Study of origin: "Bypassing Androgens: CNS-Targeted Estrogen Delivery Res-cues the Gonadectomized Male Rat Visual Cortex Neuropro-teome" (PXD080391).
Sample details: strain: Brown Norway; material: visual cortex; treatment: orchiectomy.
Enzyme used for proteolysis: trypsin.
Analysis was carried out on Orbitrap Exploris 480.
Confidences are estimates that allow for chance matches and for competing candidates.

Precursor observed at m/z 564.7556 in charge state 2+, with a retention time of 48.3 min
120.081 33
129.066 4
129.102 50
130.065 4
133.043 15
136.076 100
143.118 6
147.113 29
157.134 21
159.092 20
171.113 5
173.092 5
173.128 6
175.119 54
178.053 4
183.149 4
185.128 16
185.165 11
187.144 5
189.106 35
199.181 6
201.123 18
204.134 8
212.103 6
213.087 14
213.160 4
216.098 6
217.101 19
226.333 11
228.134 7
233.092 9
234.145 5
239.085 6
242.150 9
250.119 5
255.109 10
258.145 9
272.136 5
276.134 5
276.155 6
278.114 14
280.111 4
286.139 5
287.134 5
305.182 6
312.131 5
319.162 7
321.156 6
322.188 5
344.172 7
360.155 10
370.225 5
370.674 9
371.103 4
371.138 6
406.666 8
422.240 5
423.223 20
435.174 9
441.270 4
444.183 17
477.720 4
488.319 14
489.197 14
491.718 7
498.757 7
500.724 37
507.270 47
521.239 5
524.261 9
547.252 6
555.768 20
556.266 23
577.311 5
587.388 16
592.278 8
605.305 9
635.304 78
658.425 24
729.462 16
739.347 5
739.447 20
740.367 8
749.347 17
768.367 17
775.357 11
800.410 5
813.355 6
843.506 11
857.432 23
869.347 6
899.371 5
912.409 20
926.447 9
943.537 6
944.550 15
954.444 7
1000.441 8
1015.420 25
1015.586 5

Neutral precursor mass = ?
From (m/z − 1.00728) × 2 we get 1127.497 Da.

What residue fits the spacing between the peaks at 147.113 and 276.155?
Observed 129.042, residue mass 129.043, matched to glutamate (E).

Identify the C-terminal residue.
Lysine, i.e. K.

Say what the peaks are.
120.08 is immonium F | 129.10 is y(1)-H2O | 136.08 is immonium Y | 147.11 is y(1) | 189.11 is a(2) | 217.10 is b(2) | 258.15 is y(2)-H2O | 276.16 is y(2) | 360.16 is int. PDF | 423.22 is y(3) | 489.20 is int. PDFE | 635.30 is y(5) | 749.35 is y(6) | 912.41 is y(7) | 1015.42 is y(8)

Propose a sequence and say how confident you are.
LCYNPDFEK
Match confidence: very high

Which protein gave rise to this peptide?
Glutathione S-transferase Mu 7 (Gstm7, P08009), residues 114 to 122 (other genes whose proteins hold it: 5).

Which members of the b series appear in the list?
b2.

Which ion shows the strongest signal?
mz=136.076; ion=immonium Y; description=the immonium ion of tyrosine

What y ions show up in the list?
y1, y2, y3, y5, y6, y7 and y8.